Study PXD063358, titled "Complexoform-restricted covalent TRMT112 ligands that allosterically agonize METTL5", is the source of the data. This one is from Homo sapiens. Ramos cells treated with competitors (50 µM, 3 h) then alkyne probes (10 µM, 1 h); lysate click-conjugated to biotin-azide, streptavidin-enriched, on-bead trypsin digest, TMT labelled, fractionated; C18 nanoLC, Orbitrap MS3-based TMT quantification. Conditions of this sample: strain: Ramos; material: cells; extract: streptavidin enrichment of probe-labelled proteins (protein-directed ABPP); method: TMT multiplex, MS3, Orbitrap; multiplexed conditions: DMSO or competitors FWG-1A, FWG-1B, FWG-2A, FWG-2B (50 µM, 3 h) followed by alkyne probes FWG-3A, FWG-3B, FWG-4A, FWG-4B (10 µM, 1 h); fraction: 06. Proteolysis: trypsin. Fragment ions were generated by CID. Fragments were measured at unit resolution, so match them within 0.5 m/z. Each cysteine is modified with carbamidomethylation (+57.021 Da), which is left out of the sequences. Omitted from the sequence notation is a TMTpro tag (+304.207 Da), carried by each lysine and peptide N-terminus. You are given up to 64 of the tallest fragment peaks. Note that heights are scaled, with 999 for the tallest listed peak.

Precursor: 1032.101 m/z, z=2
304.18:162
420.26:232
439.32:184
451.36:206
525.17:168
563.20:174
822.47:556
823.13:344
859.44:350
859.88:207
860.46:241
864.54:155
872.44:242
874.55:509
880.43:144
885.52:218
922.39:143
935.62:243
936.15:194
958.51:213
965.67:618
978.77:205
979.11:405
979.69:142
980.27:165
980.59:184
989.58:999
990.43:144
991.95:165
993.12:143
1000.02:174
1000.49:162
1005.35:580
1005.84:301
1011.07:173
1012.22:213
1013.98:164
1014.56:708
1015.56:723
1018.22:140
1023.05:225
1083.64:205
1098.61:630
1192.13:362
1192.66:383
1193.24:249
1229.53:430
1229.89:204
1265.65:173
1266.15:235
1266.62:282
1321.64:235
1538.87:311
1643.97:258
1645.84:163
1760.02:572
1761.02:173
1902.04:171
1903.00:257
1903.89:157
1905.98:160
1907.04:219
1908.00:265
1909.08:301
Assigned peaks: 304.18: y2, 872.44: y7, 1098.61: y9, 1643.97: y11, 822.47: y11++, 420.26: b1, 965.67: b3, 1760.02: b10, 1023.05: p-H2O++, 1761.02: b10 M+1
Best hit: DIKPENLLLDER
Posterior probability: 90%
Modifications: only the fixed ones | Chemical formula: C79[13C]14H157N19[15N]4O28 | Calculated monoisotopic mass: 2062.1920 Da | Matched intensity: 20% | Cleavages seen: 4 of 11 | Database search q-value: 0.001 | Source protein: Serine/threonine-protein kinase Chk1 (CHEK1, O14757) | Location: 130-141 | Protein's organism: Homo sapiens | Observed mass: 2062.187 Da | Order taken from the database: I2-K3, P4-E5, N6-D10, E11-R12